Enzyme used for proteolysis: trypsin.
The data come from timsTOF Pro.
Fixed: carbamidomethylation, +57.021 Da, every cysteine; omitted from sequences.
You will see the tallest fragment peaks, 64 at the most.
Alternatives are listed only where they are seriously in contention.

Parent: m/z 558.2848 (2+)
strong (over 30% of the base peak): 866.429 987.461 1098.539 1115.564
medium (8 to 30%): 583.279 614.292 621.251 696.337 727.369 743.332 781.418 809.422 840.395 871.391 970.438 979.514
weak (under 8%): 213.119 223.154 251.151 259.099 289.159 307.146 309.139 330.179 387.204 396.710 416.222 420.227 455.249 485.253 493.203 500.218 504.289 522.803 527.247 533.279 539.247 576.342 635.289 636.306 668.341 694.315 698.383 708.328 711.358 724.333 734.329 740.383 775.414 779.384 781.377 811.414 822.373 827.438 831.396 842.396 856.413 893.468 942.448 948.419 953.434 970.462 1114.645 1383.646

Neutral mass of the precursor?
From (m/z − 1.00728) × 2 we get 1114.555 Da.

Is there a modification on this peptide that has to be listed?
Modifications to report: none.

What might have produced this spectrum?
KFEQYLCK [high]

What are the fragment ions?
307.146 y2 | 420.227 y3 | 583.279 y4 | 711.358 y5 | 840.395 y6 | 987.461 y7 | 533.279 b4 | 696.337 b5 | 809.422 b6 | 694.315 y5-NH3 | 822.373 y6-H2O | 970.438 y7-NH3 | 387.204 b3-H2O | 668.341 a5 | 1115.564 precursor
Probably co-isolated: HISFEEQVK (2+, m/z 558.79): 251.151 b2 | 485.253 b4 | 614.292 b5 | 866.429 y7 | 970.462 b8 | 979.514 y8